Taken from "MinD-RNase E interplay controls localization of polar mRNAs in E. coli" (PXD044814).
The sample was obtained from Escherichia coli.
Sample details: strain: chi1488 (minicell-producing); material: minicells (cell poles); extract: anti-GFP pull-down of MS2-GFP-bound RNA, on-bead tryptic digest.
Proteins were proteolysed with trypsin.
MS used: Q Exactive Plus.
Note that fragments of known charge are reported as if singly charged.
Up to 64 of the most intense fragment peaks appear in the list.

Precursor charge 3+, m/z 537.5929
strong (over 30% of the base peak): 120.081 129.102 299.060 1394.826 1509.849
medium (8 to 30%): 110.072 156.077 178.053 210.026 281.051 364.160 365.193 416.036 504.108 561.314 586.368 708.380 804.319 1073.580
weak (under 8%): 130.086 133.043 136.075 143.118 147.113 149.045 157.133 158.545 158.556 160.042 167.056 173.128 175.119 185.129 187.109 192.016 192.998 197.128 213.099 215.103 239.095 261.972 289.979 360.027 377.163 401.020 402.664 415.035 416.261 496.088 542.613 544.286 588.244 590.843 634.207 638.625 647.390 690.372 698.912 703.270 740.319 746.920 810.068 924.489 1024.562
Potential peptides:
1. QHVPVFVTDEM(ox)VGH (99%)
Molecular formula: C71H107N19O22S
Monoisotopic mass: 1609.7559 Da
Precursor mass error: +0.6 ppm
Matched intensity: 25%
Bond coverage: 8 of 13
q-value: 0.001
Species: Escherichia coli
Precursor neutral mass: 1609.757 Da
Specificity: one end was not made by the enzyme
Residues the ladder does not order: Q1-V3, P4-V5, E10-V12
Marked peaks: imm. H 110.07; imm. F 120.08; y1 156.08; y2 213.10; b3 365.19; y7^2 402.66; b5-NH3 544.29; b5 561.31; y5 588.24; b6-H2O 690.37; y6 703.27; b6 708.38; y7-CH4SO 740.32; y7 804.32